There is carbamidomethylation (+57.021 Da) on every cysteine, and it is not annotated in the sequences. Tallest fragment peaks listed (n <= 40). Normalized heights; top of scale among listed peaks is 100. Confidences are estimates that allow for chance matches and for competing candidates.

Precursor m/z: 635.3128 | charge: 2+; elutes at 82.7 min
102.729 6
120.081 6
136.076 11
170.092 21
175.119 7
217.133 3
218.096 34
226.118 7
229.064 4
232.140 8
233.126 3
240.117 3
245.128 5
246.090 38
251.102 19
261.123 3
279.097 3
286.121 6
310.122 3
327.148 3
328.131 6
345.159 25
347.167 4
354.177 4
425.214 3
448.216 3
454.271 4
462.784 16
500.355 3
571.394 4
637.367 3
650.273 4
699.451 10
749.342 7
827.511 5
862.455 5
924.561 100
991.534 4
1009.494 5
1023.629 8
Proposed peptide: YPFIVTSDDGR
Match confidence: 0.90
Other possibilities: none in contention
Chemical formula: C57H84N14O19
Precursor error: +5.8 ppm
Bonds covered: 6 of 10
Taxon: Homo sapiens
Observed mass: 1268.611 Da
Order not shown by the fragments: Y1-P2, F3-I4, T6-D8
Peak identities:
175.119,y1
232.140,y2
347.167,y3
650.273,y6
749.342,y7
1009.494,y9
261.123,b2
233.126,a2
120.081,imm(F)
136.076,imm(Y)
Likely co-fragmented peptide: NMVPQQALVIR, 2+, precursor 634.86. Ions: b2 246.090, b3 345.159, y4 500.355, y5 571.394, y6 699.451, y7 827.511, y8 924.561, y9 1023.629

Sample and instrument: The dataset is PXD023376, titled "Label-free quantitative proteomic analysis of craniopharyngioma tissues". Species of origin: Homo sapiens. Sample details: material: tumor tissue; clinical group: papillary craniopharyngioma. Proteins were digested with trypsin. Measured on Q Exactive Plus (HCD).